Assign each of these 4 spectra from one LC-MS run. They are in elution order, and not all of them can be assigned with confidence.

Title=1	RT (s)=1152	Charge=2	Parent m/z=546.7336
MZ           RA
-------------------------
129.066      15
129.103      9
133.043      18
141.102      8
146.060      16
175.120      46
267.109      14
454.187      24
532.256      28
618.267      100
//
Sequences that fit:
1. AGSC(cam)VPC(cam)ADR	0.75
Ions assigned:
m/z 129.066: b2+
m/z 133.043: immonium C(cam)
m/z 175.120: y1+
m/z 618.267: y5+

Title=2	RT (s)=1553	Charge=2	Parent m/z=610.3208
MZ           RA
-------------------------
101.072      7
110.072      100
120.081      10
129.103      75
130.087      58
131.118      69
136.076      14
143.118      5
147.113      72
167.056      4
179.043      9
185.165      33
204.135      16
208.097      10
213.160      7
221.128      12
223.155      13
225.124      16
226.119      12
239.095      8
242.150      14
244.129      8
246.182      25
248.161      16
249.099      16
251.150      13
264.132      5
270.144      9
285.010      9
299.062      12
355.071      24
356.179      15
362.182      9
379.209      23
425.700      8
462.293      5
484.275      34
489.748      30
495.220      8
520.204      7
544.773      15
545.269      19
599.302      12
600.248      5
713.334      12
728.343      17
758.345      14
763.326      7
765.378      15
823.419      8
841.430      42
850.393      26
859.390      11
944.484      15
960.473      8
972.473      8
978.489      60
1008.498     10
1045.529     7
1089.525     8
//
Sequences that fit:
1. LQHLEDTLTK with a sodium ion in place of a proton (+21.982 Da) (unlocalised)	0.90
Ions assigned:
m/z 101.072: immonium Q
m/z 110.072: immonium H
m/z 129.103: y1-H2O+
m/z 130.087: y1-NH3+
m/z 147.113: y1+
m/z 223.155: int(HL-CO)
m/z 225.124: b2-NH3+
m/z 242.150: b2+
m/z 248.161: y2+
m/z 251.150: int(HL)
m/z 362.182: b3-NH3+
m/z 379.209: b3+
m/z 462.293: y4+
m/z 489.748: y8++
m/z 544.773: y9-H2O++
m/z 545.269: y9-NH3++
m/z 599.302: y5+
m/z 728.343: y6+
m/z 758.345: b6+
m/z 823.419: y7-H2O+
m/z 841.430: y7+
m/z 859.390: b7+
m/z 944.484: a8+
m/z 960.473: y8-H2O+
m/z 972.473: b8+
m/z 978.489: y8+
m/z 1089.525: y9-NH3+

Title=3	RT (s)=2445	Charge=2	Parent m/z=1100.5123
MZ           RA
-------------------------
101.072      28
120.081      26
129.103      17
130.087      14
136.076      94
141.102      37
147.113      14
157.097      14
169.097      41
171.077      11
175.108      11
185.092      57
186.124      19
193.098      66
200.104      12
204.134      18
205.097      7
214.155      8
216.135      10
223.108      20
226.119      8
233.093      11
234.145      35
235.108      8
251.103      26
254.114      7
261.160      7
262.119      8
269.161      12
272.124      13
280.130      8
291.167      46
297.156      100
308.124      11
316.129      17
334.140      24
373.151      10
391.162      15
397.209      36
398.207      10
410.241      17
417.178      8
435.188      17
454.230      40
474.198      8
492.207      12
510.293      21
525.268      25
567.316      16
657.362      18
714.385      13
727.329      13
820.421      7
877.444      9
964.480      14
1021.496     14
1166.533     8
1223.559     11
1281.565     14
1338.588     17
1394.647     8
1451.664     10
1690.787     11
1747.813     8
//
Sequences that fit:
1. YSTTPAQLDSD(cam)GSYFLYSK	0.25
2. YSTTPAQLD(cam)SDGSYFLYSK	0.15
3. (cam)-YSTTPAQLDSDGSYFLYSK	0.10
Ions assigned, assuming the first:
m/z 101.072: immonium Q
m/z 120.081: immonium F
m/z 129.103: y1-H2O+
m/z 130.087: y1-NH3+
m/z 136.076: immonium Y
m/z 147.113: y1+
m/z 216.135: y2-H2O+
m/z 223.108: a2+
m/z 233.093: b2-H2O+
m/z 234.145: y2+
m/z 251.103: b2+
m/z 297.156: int(PAQ)
m/z 308.124: int(GSY)
m/z 334.140: b3-H2O+
m/z 397.209: y3+
m/z 398.207: int(TPAQ)
m/z 410.241: int(PAQL)
m/z 435.188: b4-H2O+
m/z 510.293: y4+
m/z 525.268: int(PAQLD)
m/z 657.362: y5+
m/z 820.421: y6+
m/z 964.480: y8+
m/z 1223.559: y10+
m/z 1338.588: y11+
m/z 1451.664: y12+
m/z 1747.813: y15+

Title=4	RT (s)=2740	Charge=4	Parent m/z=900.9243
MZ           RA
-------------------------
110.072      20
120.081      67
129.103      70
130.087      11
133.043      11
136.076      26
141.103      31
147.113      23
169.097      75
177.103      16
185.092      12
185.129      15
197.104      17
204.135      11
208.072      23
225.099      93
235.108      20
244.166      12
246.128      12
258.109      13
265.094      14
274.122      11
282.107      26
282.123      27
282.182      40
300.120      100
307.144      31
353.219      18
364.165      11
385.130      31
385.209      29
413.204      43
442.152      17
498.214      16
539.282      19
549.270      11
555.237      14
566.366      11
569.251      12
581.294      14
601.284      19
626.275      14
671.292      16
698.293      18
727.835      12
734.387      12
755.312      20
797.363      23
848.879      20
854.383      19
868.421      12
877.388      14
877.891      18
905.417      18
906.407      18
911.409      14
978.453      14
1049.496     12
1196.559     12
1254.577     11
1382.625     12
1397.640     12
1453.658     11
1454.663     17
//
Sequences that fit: not identified

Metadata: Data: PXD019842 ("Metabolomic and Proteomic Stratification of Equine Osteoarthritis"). Biological source: Equus caballus. Sample details: material: synovial fluid; extract: native (no depletion). Digestion protease: trypsin. The spectra were recorded on Q Exactive.